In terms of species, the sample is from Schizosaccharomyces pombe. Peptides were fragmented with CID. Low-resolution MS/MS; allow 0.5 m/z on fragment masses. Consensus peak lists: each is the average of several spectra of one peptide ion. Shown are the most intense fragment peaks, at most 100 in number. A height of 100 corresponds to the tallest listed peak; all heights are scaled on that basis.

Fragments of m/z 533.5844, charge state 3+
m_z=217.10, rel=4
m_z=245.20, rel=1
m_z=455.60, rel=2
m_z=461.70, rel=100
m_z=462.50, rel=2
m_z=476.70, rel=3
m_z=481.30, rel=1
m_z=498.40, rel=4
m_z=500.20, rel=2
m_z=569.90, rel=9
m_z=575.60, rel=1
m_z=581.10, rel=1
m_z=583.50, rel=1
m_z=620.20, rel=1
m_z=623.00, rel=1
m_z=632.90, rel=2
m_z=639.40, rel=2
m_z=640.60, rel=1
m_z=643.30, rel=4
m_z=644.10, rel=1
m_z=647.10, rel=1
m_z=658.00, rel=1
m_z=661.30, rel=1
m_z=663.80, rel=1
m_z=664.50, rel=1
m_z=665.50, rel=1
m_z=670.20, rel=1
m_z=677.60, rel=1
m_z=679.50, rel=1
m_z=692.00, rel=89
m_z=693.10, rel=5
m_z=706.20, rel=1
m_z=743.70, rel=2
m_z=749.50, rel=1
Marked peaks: y11 3+ 461.70; y11 2+ 692.00; y9 2+ 569.90; b2 217.10; y10 2+ 643.30; y8 2+ 476.70; y12 3+ 500.20
Candidates: {"TDPFWTTAHYFGR": 0.99}
PTMs: none
Formula: C76H99N19O20
Theoretical neutral mass: 1597.7314 Da
Matched intensity: 83%
Organism: Schizosaccharomyces pombe